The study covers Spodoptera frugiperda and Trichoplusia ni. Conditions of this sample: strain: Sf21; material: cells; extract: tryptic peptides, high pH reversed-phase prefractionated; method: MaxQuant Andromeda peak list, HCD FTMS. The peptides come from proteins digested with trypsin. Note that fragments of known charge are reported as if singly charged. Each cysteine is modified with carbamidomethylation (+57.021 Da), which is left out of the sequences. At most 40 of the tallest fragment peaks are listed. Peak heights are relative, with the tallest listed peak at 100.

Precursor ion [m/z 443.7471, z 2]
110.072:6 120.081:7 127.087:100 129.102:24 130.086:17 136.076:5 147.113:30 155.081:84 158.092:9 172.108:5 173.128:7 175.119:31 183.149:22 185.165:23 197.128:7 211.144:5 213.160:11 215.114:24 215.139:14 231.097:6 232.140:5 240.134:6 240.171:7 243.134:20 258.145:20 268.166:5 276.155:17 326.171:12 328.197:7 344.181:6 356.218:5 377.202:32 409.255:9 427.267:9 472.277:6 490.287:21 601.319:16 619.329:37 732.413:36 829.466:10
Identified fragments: [(147.113, "y1"), (276.155, "y2"), (377.202, "y3"), (490.287, "y4"), (619.329, "y5"), (732.413, "y6"), (829.466, "y7"), (155.081, "b2"), (268.166, "b3"), (129.102, "y1-H2O"), (130.086, "y1-NH3"), (258.145, "y2-H2O"), (472.277, "y4-H2O"), (601.319, "y5-H2O"), (127.087, "a2"), (240.171, "a3"), (183.149, "int. PI-CO"), (197.128, "int. LT-H2O"), (211.144, "int. PI"), (215.139, "int. LT"), (231.097, "int. TE"), (243.134, "int. IE"), (326.171, "int. ELT-H2O"), (344.181, "int. ELT"), (356.218, "int. IEL")]
Rank 1: GPIELTEK [99%]
Mods: none
Chemical formula: C39H67N9O14
Intensity explained: 77%
Backbone bonds with an ion: 7 of 7
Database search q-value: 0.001
Order taken from the database: none